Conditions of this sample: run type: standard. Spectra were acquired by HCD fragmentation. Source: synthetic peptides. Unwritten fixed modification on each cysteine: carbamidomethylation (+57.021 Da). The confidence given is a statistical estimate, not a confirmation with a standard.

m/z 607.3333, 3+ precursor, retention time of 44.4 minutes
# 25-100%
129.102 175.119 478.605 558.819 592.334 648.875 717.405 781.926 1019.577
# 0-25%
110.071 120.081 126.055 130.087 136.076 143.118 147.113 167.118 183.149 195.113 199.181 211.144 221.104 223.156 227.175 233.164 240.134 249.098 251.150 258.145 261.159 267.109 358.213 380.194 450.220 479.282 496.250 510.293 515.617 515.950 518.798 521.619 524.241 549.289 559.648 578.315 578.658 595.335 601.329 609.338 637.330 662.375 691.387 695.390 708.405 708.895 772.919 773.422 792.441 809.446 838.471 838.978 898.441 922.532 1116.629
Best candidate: SGIEHLFNLTLTYRR, 0.99
Molecular formula: C82H130N24O23
Monoisotopic mass: 1818.9741 Da
Share of listed intensity explained: 60%
Cleavages seen: 9 of 14
Measured neutral mass: 1818.978 Da
Residues whose order the peaks leave open: S1-G2, L9-L11, T12-R14
Ions assigned: {"110.071": "imm. H", "120.081": "imm. F", "136.076": "imm. Y", "175.119": "y(1)", "223.156": "int. HL-CO", "233.164": "int. LF-CO", "240.134": "b(3)-H2O", "249.098": "int. EH-H2O", "251.150": "int. HL", "258.145": "b(3)", "261.159": "int. LF", "267.109": "int. EH", "380.194": "int. IEH", "496.250": "a(5)", "518.798": "y(8)^2", "521.619": "y(12)^3", "524.241": "b(5)", "592.334": "y(9)^2", "595.335": "y(4)", "601.329": "p-H2O^3", "609.338": "a(6)", "637.330": "b(6)", "648.875": "y(10)^2", "691.387": "y(5)-NH3", "708.895": "y(11)-NH3^2", "717.405": "y(11)^2", "772.919": "y(12)-H2O^2", "773.422": "y(12)-H2O^2+i", "781.926": "y(12)^2", "792.441": "y(6)-NH3", "838.471": "y(13)^2", "838.978": "y(13)^2+i", "898.441": "b(8)"}